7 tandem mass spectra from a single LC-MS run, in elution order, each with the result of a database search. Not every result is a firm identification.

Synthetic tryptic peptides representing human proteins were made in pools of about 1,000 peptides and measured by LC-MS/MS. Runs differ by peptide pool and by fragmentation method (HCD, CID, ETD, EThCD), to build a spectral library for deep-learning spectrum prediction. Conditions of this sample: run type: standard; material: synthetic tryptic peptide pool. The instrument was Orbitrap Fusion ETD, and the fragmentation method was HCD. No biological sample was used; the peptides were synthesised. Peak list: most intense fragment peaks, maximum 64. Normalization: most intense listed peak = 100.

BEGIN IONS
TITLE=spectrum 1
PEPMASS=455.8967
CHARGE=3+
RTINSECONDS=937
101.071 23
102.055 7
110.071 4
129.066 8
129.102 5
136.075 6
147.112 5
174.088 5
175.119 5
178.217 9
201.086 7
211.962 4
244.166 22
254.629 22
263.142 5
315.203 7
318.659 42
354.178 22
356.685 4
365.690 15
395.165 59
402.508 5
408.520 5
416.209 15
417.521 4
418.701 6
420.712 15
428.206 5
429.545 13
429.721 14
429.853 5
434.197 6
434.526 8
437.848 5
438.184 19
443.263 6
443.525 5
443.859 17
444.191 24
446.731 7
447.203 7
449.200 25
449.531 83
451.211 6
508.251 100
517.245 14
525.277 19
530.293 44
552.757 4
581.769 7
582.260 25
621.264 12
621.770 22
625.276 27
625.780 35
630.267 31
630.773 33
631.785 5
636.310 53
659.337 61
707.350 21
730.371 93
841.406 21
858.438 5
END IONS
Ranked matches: no confident match

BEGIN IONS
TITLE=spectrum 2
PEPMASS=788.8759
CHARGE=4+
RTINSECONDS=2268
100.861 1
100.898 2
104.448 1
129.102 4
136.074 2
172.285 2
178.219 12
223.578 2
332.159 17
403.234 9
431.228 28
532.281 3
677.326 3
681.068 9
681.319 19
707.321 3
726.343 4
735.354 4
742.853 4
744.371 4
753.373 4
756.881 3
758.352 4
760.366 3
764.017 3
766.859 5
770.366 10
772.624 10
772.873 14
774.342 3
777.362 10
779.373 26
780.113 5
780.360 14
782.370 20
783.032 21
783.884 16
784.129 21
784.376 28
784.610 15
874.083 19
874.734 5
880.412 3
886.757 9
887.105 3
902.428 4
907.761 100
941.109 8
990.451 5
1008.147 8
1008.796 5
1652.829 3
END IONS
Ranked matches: not identified

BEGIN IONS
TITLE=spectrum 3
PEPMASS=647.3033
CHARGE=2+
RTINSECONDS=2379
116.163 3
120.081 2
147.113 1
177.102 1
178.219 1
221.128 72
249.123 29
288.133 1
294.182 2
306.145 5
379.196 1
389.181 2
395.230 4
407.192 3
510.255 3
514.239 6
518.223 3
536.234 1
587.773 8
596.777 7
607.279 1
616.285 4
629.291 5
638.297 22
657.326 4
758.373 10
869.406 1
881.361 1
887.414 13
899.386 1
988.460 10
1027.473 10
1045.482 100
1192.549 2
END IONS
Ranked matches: none found

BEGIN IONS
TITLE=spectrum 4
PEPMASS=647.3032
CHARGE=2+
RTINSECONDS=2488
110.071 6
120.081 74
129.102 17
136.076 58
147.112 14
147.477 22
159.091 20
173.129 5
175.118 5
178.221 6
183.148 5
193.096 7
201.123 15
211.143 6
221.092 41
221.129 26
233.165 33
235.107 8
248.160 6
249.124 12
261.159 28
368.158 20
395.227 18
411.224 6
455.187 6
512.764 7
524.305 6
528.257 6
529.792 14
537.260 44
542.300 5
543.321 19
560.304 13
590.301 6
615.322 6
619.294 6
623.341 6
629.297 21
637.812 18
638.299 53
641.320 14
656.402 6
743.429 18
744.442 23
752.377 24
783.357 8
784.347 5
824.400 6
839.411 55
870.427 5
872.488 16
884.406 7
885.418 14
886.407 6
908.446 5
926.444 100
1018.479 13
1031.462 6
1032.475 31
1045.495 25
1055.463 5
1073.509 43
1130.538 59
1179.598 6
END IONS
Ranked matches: unknown

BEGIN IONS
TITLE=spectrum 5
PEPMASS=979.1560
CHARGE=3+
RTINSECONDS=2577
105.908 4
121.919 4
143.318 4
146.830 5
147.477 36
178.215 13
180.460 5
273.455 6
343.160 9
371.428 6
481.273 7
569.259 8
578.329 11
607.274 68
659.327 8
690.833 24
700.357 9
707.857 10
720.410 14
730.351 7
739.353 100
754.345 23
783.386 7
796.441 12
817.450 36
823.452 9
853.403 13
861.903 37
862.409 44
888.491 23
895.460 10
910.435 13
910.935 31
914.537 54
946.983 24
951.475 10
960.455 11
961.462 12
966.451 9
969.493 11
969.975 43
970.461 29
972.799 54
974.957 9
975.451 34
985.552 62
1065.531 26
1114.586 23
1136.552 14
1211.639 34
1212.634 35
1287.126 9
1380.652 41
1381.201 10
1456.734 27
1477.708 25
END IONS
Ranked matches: no peptide assigned

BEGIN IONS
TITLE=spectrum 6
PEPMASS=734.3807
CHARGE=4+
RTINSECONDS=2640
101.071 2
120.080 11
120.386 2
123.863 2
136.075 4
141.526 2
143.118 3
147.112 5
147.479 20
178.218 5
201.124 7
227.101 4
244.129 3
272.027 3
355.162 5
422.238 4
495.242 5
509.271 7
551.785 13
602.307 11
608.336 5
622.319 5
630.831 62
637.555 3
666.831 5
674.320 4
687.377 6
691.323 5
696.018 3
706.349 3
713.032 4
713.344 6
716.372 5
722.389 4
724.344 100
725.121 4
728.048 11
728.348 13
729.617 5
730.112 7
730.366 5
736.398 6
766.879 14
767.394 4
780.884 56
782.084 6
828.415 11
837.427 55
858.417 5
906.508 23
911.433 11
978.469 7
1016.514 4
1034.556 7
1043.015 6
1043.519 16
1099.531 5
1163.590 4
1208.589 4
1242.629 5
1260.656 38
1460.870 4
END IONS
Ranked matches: no peptide assigned

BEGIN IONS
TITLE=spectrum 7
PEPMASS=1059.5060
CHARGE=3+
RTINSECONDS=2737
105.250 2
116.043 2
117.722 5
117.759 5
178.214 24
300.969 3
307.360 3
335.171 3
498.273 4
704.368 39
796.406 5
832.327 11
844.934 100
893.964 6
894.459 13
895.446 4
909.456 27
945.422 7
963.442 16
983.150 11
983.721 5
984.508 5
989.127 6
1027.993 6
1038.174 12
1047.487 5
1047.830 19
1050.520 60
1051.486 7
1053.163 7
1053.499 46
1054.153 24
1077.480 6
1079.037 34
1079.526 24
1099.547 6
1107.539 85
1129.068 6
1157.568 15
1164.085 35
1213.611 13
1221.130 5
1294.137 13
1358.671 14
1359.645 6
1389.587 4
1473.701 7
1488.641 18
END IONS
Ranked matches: no peptide assigned